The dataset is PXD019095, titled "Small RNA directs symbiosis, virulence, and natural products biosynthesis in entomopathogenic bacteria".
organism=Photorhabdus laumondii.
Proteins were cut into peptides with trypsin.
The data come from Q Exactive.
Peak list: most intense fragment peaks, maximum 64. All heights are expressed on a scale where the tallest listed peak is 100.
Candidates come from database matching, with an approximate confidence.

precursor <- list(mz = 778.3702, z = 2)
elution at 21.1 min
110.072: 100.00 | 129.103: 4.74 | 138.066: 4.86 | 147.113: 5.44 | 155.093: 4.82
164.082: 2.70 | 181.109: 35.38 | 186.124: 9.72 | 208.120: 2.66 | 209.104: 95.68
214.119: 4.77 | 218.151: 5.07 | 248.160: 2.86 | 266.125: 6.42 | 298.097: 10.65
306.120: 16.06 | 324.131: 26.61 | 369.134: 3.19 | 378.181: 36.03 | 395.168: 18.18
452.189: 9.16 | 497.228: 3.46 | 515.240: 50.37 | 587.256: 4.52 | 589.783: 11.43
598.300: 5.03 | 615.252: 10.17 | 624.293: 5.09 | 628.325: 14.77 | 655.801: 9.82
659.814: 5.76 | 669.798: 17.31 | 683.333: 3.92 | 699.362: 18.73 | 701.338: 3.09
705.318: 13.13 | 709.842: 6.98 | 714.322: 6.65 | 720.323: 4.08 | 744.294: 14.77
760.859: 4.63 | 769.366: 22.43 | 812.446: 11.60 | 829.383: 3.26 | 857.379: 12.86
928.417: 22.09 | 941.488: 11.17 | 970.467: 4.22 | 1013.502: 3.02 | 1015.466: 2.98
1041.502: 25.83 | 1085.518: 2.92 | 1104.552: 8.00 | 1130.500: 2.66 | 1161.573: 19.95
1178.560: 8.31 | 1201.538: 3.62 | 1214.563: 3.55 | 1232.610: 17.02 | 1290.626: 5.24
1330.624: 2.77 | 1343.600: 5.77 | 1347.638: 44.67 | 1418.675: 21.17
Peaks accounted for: 147.113: y1+ +K, 218.151: y2+ +A, 378.181: y3+ +C[Carbamidomethyl], 515.240: y4+ +H, 628.325: y5+ +I, 699.362: y6+ +A, 812.446: y7+ +I, 941.488: y8+ +E, 1104.552: y9+ +Y, 1161.573: y10+ +G, 1232.610: y11+ +A, 1347.638: y12+ +D, 1418.675: y13+ +A, 709.842: y13++, 209.104: b2+ +HA, 324.131: b3+ +D, 395.168: b4+ +A, 452.189: b5+ +G, 615.252: b6+ +Y, 744.294: b7+ +E, 857.379: b8+ +I, 928.417: b9+ +A, 1041.502: b10+ +I, 1178.560: b11+ +H, 589.783: b11++, 669.798: b12++ +C[Carbamidomethyl], 705.318: b13++ +A, 129.103: y1-H2O+, 497.228: y4-H2O+, 306.120: b3-H2O+, 181.109: a2+, 587.256: a6+, 829.383: a8+, 1013.502: a10+, 769.366: prec-H2O++, 298.097: HC[Carbamidomethyl] internal, 369.134: HC[Carbamidomethyl]A internal, 110.072: Imm-H
ID: HADAGYEIAIHC[Carbamidomethyl]AK
Assignment confidence: confident
Other possibilities: n/a
PTMs: carbamidomethylation on C12
Calculated monoisotopic mass: 1554.7249 Da
Bond coverage: 13 of 13
Order not fixed by the main ion series: none